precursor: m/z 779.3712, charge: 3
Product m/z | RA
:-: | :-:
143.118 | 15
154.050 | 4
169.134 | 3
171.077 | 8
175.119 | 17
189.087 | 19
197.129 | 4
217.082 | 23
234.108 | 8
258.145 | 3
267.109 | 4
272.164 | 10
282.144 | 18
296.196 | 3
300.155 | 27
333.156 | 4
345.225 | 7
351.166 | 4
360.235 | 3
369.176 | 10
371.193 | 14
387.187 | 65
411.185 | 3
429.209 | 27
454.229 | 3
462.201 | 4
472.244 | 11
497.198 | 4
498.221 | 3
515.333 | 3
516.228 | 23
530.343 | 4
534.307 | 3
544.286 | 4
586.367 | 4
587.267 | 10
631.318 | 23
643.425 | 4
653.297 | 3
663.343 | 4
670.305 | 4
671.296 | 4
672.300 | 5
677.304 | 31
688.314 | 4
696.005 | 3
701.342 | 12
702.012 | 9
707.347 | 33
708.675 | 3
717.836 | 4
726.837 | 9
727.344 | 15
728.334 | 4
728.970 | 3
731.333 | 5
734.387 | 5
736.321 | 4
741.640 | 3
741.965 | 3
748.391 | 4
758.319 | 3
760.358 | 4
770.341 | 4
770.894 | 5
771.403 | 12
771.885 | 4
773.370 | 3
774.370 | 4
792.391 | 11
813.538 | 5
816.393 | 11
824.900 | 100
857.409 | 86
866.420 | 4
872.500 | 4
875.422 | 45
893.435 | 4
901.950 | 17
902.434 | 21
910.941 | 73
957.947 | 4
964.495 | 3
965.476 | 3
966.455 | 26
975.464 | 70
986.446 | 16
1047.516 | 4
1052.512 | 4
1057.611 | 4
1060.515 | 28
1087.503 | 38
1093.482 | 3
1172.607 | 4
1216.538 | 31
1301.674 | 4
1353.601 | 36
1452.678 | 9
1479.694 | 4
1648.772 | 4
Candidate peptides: {"SEK[Acetyl]EATPVVHETEPESGSQPR": "85%", "[Acetyl]-SEKEATPVVHETEPESGSQPR": "10%"}
Localization is not certain.
Monoisotopic mass: 2335.0928 Da
Precursor mass error: -0.4 ppm
Bond coverage: 15 of 20
Protein: Protein PRRC2C (PRRC2C, Q9Y520)
Location: 636-656
Taxon: Homo sapiens
Residues whose order the peaks leave open: S1-E2, P7-V8, G17-P20
Identified fragments (first sequence):
mz,ion
143.118,immonium K(ac)
169.134,int(PV-CO)
175.119,y1
189.087,a2
197.129,int(PV)
217.082,b2
267.109,int(HE)
282.144,int(EK[Acetyl]-H2O)
296.196,int(PVV)
300.155,int(EK[Acetyl])
369.176,b3-H2O
371.193,int(K[Acetyl]EA)
387.187,b3
429.209,y8++
497.198,int(HETE)
498.221,b4-H2O
516.228,b4
544.286,y5
587.267,b5
631.318,y6
663.343,int(PVVHET)
670.305,b6-H2O
677.304,y12++
688.314,b6
707.347,y19+++
717.836,y13-H2O++
726.837,y13++
727.344,y13++ isotope
760.358,y7
773.370,precursor-H2O+++
816.393,y15-NH3++
824.900,y15++
857.409,y8
866.420,b8-H2O
875.422,y16++
902.434,y17-NH3++
910.941,y17++
966.455,y18-H2O++
975.464,y18++
986.446,y9
1060.515,y19++
1087.503,y10
1216.538,y11
1353.601,y12
1452.678,y13
1479.694,b13

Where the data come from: Species: Homo sapiens. Sample details: run type: fraction series; strain: Jurkat; material: cell lysate; extract: ubiquitinated peptides (COFRADIC enrichment); method: Q Exactive. Proteins were proteolysed with trypsin. The experiment used HCD for fragmentation.